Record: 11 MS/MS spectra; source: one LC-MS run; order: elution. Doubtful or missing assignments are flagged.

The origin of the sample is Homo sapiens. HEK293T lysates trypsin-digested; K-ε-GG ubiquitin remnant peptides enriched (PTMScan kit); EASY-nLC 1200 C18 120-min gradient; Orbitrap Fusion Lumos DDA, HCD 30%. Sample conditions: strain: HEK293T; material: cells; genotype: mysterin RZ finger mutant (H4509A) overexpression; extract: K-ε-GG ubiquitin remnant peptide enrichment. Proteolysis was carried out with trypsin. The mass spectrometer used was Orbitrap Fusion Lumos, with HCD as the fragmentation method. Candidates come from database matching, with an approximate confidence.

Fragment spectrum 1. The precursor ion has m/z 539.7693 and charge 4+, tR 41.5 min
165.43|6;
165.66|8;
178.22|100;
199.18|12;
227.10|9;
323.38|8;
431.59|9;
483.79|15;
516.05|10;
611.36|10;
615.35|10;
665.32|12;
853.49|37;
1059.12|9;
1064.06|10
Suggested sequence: K(gg)ETKPEPMEEDLPENKK (35%) / KETK(gg)PEPMEEDLPENKK (25%)
Neutral mass: 2155.048 Da
Interpreted peaks (best match): 665.32: y11++, 615.35: y5

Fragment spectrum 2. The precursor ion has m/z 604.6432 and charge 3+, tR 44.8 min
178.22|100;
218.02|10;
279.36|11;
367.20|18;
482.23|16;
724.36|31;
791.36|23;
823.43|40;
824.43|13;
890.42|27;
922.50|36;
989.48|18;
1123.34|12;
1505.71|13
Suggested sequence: KVVGC(cam)SC(cam)VVVK(gg)DYGK (90%)
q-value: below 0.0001 | Taxon: Homo sapiens | Neutral mass: 1810.908 Da | Order taken from the database: K1-C7, Y13-K15
Interpreted peaks: 823.43: y6, 922.50: y7, 724.36: y5, 890.42: b8, 791.36: b7, 367.20: y3, 482.23: y4

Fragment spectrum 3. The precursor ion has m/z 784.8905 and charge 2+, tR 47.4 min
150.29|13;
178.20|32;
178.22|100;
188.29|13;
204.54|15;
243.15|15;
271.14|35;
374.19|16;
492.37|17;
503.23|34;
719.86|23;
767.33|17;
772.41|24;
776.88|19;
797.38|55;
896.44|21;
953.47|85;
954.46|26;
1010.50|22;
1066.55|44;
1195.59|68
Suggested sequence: MK(gg)ELGVSTNANYK (90%)
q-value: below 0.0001 | Taxon: Homo sapiens | Neutral mass: 1567.766 Da | Order taken from the database: M1-K2, S7-K13
Interpreted peaks: 953.47: y9, 1195.59: y11, 797.38: y7, 1066.55: y10, 503.23: b3, 772.41: b6, 896.44: y8, 374.19: b2

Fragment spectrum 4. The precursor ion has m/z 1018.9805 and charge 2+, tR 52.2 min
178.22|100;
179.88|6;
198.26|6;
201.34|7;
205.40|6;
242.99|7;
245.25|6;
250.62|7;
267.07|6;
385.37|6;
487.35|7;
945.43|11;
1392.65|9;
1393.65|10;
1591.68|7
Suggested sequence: GQTC(cam)VVHYTGMLEDGK(gg)K (55%)
Neutral mass: 2035.946 Da
Interpreted peaks: 945.43: b8, 1393.65: y11 M+1, 1392.65: y11, 1591.68: b14

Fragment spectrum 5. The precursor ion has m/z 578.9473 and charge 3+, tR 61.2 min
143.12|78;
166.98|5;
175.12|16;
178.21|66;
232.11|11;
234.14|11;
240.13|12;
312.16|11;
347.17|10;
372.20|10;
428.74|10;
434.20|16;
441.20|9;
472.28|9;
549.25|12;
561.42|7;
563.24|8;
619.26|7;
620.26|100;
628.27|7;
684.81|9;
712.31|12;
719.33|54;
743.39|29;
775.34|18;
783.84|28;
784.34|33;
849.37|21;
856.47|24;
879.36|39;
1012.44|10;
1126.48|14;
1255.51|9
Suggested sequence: K(gg)LC(cam)LNIC(cam)VGESGDR (99%)
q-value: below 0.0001 | Taxon: Homo sapiens | Neutral mass: 1733.820 Da | Order taken from the database: K1-N5, G12-D13
Interpreted peaks: 620.26: y6, 719.33: y7, 879.36: y8, 743.39: b5, 856.47: b6, 434.20: y4, 175.12: y1, 347.17: y3, 372.20: b5++, 428.74: b6++, 563.24: y5

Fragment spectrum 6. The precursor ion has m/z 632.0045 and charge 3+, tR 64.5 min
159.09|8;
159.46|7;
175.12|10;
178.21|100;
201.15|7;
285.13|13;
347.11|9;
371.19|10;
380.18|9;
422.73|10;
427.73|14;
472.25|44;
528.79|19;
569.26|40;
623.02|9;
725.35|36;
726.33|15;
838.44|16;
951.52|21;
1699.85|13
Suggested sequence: HHFLHSLALLGVPHC(cam)R (90%)
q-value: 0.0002 | Taxon: Homo sapiens | Neutral mass: 1892.992 Da | Order taken from the database: H1-S6, L7-A8, G11-V12, P13-C15
Interpreted peaks: 472.25: b8++, 569.26: y4, 725.35: y6, 951.52: y8, 528.79: b9++, 838.44: y7, 427.73: b7-H2O++, 285.13: y4++, 371.19: b6-H2O++, 175.12: y1, 380.18: b6++

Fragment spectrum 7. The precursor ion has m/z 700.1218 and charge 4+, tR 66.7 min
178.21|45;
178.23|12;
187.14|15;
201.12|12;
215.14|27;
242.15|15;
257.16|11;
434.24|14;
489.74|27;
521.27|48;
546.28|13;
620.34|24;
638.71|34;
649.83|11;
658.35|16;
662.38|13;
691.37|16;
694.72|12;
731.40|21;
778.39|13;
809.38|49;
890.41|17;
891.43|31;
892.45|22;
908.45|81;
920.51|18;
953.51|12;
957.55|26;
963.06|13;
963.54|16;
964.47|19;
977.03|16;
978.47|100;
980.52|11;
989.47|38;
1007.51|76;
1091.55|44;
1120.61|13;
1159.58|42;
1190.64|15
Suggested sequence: EILAGK(gg)PAAQKSPSDLLDASAVSATSR (45%) / EILAGKPAAQK(gg)SPSDLLDASAVSATSR (40%)
Taxon: Homo sapiens | Neutral mass: 2796.458 Da
Interpreted peaks (best match): 908.45: y18-NH3++, 521.27: y5, 215.14: a2, 620.34: y6, 964.47: y10, 691.37: y7, 242.15: int. LAG, 1190.64: y12, 434.24: y4, 778.39: y8

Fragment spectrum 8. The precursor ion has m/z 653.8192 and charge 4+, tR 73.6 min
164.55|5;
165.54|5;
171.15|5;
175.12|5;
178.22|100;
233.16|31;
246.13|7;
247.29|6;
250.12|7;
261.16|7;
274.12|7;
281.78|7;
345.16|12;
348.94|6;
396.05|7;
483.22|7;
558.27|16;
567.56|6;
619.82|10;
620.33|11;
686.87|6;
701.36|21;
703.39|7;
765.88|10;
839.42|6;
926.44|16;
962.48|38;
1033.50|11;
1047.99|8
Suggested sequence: FIEEK(gg)SSFEYGQVNHALAAAMR (90%)
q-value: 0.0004 | Taxon: Homo sapiens | Neutral mass: 2611.248 Da | Order taken from the database: F1-I2, E3-K5, G11-H15, A16-M21
Interpreted peaks: 233.16: a2, 701.36: y13++, 926.44: y17++, 619.82: y12++, 765.88: y14++, 703.39: y7, 261.16: b2, 274.12: int. AAM, 839.42: y15++, 175.12: y1

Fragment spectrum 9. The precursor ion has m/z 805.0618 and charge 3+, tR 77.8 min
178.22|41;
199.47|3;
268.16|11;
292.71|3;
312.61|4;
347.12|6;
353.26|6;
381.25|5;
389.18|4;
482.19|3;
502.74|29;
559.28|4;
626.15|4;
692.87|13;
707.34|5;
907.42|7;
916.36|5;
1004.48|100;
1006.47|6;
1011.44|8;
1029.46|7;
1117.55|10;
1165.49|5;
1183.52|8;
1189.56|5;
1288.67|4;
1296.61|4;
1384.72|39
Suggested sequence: SSGDYSATFLPGLIPAEK(gg)C(cam)TGK (90%)
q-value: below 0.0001 | Taxon: Homo sapiens | Neutral mass: 2412.164 Da | Order taken from the database: S1-D4, Y5-F9, P11-G12, A16-E17, K18-K22
Interpreted peaks: 1004.48: y8, 1384.72: y12, 502.74: y8++, 692.87: y12++, 268.16: int. LPG, 1117.55: y9, 1183.52: b12, 1011.44: b10-H2O, 1029.46: b10, 907.42: y7, 347.12: b4, 381.25: int. LPGL, 916.36: b9, 707.34: y5, 1296.61: b13, 559.28: y9++

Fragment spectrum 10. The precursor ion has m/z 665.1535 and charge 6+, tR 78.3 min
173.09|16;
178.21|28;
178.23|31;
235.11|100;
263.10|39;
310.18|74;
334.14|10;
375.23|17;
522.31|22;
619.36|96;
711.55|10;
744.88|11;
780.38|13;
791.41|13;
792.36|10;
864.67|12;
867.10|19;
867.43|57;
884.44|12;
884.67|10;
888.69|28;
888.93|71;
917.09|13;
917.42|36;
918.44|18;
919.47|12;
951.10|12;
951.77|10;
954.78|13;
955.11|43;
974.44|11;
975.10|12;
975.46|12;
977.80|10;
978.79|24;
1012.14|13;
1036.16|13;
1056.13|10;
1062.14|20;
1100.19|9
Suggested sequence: DFATPSLHTSDQSPGK(gg)HMVTMDGVREEDLAPFSLR (60%)
Neutral mass: 3984.877 Da
Interpreted peaks: 235.11: a2, 619.36: y5, 310.18: y5++, 867.43: y22+++ M+1, 263.10: b2, 522.31: y4, 867.10: y22+++, 918.44: y16++, 375.23: y3, 173.09: int. AT, 334.14: b3

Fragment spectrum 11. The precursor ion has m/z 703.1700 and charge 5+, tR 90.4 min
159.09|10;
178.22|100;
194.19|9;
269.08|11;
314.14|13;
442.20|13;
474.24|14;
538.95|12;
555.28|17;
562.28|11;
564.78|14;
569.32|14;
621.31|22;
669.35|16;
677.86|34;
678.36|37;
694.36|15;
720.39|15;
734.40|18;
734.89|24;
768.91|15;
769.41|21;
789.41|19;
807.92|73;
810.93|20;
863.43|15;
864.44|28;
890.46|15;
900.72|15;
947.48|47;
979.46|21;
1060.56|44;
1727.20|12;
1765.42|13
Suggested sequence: EIDKNDHLYILLSTLEPTDAGILGTTK(gg)DSPK (75%) / EIDKNDHLYILLSTLEPTDAGILGTTKDSPK(gg) (10%)
Taxon: Homo sapiens | Neutral mass: 3510.814 Da
Interpreted peaks (best match): 807.92: y15++, 947.48: y8, 1060.56: y9, 678.36: b11++ M+1, 677.86: b11++, 621.31: b10++, 769.41: b13-NH3++, 789.41: y6, 734.40: b12++, 555.28: int. PTDAGI, 768.91: b13-H2O++, 890.46: y7, 863.43: y16-H2O++, 474.24: y8++, 564.78: b9++, 314.14: int. PTD, 442.20: int. PTDAG, 538.95: y15+++